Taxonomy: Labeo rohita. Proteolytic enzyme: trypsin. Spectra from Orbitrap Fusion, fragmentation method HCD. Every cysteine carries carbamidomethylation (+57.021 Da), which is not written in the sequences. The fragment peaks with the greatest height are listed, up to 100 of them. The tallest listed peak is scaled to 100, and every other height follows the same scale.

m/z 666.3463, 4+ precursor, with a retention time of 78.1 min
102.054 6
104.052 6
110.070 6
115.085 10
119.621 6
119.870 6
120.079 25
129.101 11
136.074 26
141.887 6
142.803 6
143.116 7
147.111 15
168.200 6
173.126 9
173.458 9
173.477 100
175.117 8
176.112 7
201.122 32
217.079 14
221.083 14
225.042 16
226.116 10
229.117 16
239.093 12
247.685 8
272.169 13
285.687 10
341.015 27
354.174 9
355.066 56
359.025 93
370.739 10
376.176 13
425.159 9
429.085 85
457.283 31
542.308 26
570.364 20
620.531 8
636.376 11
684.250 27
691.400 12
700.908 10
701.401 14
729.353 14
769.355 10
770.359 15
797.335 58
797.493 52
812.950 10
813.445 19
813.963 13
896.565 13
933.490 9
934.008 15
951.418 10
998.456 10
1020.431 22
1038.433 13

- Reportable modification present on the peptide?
  The answer is no.

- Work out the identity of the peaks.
  175.12 -> y1 +R, 272.17 -> y2 +P, 457.28 -> y4 +GK, 570.36 -> y5 +L, 285.69 -> y5^2, 370.74 -> y7^2 +GI, 797.49 -> y8 +G, 896.57 -> y9 +V, 636.38 -> y12^2 +FDL, 812.95 -> y15^2 +PQQ, 542.31 -> y15^3, 933.49 -> y18^2 +PGS, 217.08 -> b2 +DT, 684.25 -> b7, 797.34 -> b8 +I, 951.42 -> b10 +PG, 1038.43 -> b11 +S, 691.40 -> y13-H2O^2, 1020.43 -> b11-H2O, 354.17 -> internal-PQQ, 729.35 -> internal-PQQFDL, 110.07 -> Imm-H, 120.08 -> Imm-F, 813.45 -> y15^2+i

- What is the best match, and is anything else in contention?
  DTGASHDIPGSPQQFDLVGGILGKPR
Estimated probability: 0.99

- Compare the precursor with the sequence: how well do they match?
  Since the calculated m/z is 666.3450, the error works out to +1.9 ppm.

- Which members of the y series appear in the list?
  y1, y2, y4, y5, y7, y8, y9, y12, y15 and y18.

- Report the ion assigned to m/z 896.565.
  It is y9 at m/z 896.565: the last 9 residues (VGGILGKPR), charge 1+.